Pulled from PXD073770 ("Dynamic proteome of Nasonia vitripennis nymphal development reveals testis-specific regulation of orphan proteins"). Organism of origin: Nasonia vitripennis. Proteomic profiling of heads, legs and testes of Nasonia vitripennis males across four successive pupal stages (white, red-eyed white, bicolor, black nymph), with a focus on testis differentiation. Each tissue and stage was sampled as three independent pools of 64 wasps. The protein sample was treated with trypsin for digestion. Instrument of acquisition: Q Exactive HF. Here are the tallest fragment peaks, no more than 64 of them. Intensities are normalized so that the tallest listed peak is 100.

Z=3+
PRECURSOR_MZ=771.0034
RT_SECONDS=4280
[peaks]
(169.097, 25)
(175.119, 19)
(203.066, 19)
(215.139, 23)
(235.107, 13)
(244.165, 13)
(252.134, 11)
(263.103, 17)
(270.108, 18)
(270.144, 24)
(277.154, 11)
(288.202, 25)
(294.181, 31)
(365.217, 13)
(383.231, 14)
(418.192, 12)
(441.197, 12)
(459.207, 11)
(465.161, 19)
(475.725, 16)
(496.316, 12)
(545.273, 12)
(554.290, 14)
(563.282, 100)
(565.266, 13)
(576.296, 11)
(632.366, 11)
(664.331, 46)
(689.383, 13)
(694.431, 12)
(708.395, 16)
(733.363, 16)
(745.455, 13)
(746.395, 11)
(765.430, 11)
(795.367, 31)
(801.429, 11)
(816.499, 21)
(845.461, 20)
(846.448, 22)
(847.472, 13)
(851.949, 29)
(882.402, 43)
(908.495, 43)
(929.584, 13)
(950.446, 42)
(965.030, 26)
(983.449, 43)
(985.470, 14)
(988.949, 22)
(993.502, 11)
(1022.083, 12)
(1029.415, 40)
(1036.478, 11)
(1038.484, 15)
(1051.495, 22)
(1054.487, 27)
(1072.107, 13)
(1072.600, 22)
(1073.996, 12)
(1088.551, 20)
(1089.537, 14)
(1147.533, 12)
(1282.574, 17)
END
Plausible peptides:
- SDFDFSSKDPMATSMTPGDFK	99%
Mods: none
Molecular formula: C100H147N23O36S2
Precursor mass error: +2.7 ppm
Explained intensity: 37%
Cleavages seen: 10 of 20
From protein: PPM-type phosphatase domain-containing protein (A0A7M7G8C3)
Species: Nasonia vitripennis
Precursor neutral mass: 2309.988 Da
Order not fixed by the main ion series: S1-D2, F3-D4, F5-D9, P10-M11, P17-D19, F20-K21
Fragment assignments: 563.282 is y5; 664.331 is y6; 882.402 is y8; 983.449 is y9; 1029.415 is b9; 795.367 is y7; 294.181 is y2; 1054.487 is y10; 465.161 is b4; 203.066 is b2; 270.108 is int. PGD; 1282.574 is y12; 418.192 is int. SSKD; 545.273 is y5-H2O; 1036.478 is y10-H2O; 277.154 is y2-NH3